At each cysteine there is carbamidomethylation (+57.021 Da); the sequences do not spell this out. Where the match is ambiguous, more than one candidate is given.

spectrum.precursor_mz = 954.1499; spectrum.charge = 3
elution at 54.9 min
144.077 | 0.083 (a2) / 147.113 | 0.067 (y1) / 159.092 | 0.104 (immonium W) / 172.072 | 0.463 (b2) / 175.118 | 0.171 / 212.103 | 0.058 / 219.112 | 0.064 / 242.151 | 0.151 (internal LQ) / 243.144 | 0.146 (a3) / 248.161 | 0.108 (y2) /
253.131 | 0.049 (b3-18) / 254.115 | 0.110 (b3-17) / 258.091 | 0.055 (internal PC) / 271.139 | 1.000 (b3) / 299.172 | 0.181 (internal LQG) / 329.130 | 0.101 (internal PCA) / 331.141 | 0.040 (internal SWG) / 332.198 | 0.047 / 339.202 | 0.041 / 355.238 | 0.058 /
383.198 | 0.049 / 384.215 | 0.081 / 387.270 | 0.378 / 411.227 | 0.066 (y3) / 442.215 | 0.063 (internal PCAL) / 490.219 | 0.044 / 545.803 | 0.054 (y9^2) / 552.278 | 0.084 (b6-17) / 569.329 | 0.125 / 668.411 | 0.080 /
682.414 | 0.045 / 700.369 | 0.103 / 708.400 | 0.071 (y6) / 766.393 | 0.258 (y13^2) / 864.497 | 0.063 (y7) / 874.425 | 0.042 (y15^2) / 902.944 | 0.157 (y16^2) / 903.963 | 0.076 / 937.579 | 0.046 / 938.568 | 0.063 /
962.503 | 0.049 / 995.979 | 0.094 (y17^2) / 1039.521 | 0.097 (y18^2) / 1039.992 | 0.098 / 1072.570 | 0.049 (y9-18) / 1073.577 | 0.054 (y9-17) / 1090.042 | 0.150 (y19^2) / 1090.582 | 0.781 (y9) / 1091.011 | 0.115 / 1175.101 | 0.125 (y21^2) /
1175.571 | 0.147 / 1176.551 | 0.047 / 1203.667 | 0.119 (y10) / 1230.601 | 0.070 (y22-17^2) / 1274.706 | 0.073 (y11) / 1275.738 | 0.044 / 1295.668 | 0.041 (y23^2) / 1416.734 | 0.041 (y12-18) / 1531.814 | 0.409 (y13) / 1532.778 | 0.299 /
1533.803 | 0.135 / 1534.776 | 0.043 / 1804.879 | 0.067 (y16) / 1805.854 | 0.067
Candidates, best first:
- NGVLQGITSWGSEPCALPERPSLYTK [0.99]
Calculated mass: 2859.4225 Da
Precursor error: +1.9 ppm
Share of listed intensity explained: 69%
Backbone bonds with an ion: 17 of 25
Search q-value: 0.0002
Protein match: Prostate-specific antigen (KLK3, P07288)
Species: Homo sapiens
Measured neutral mass: 2859.428 Da
Order not fixed by the main ion series: N1-G2, L4-Q5, G6-I7, S12-E13, P14-C15, P18-E19, P21-L23

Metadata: The sample is from Homo sapiens. Sample conditions: material: whole ejaculate; clinical group: healthy normozoospermic fertile. Enzyme: trypsin. Acquisition instrument: Q Exactive HF.